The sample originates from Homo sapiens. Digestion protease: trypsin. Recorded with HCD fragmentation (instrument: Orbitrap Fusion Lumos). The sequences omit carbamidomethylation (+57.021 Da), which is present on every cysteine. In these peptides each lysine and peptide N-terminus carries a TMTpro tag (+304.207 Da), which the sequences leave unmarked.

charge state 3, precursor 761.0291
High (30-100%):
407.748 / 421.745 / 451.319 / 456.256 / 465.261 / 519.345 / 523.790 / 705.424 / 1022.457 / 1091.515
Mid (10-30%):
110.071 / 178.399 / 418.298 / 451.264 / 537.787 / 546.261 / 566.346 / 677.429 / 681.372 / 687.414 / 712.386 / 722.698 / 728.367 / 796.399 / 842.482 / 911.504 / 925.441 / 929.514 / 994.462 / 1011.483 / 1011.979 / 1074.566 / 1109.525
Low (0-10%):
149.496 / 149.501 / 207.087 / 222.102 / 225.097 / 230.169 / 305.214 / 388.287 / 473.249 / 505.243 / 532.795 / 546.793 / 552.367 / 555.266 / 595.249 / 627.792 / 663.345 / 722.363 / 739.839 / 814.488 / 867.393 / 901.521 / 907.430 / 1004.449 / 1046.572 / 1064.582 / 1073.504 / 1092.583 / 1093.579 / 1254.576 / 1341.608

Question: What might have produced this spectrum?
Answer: {"LTWHSYPS(ph)EDDDK": "99%"}

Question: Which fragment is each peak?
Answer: 451.319 -> y1 +K, 566.346 -> y2 +D, 681.372 -> y3 +D, 796.399 -> y4 +D, 925.441 -> y5 +E, 595.249 -> y7^2 +PS(ph), 418.298 -> b1 +L, 519.345 -> b2 +T, 705.424 -> b3 +W, 842.482 -> b4 +H, 421.745 -> b4^2, 929.514 -> b5 +S, 465.261 -> b5^2, 1092.583 -> b6 +Y, 546.793 -> b6^2, 907.430 -> y5-18, 994.462 -> y6-98, 1091.515 -> y7-98, 546.261 -> y7-98^2, 1254.576 -> y8-98, 627.792 -> y8-98^2, 1341.608 -> y9-98, 739.839 -> y10-98^2, 687.414 -> b3-18, 911.504 -> b5-18, 456.256 -> b5-18^2, 1074.566 -> b6-18, 537.787 -> b6-18^2, 677.429 -> a3, 814.488 -> a4, 901.521 -> a5, 1064.582 -> a6, 728.367 -> prec-98^3, 207.087 -> HS-18 internal, 225.097 -> HS internal, 110.071 -> Imm-H, 305.214 -> intact tag, 1093.579 -> b6 M+1